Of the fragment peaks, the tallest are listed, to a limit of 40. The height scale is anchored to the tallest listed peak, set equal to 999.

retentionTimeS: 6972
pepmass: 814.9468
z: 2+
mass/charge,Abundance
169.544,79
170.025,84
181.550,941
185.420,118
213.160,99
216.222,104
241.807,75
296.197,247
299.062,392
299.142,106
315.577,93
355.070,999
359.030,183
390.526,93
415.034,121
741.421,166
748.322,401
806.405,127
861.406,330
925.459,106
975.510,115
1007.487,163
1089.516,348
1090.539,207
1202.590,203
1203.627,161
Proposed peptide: VTILLDLLNEDNTR (90%)
Modified residues: none | Chemical formula: C70H121N19O25 | Monoisotopic mass: 1627.8781 Da | Mass error: +0.6 ppm | Bonds covered: 4 of 13 | Protein: E3 ubiquitin-protein ligase RNF213 (Rnf213, E9Q555) | Location: 3506-3519 | Protein's organism: Mus musculus | Neutral mass: 1627.879 Da | Stretches of unproven order: V1-L4, D6-L7, N9-R14
Annotation: b3-H2O 296.197, y6 748.322, y7 861.406, y9 1089.516, y10 1202.590

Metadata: The sample was prepared from Mus musculus. Peptides were generated by digestion with trypsin. Peptides were fragmented with HCD and the spectra were recorded on LTQ Orbitrap Elite.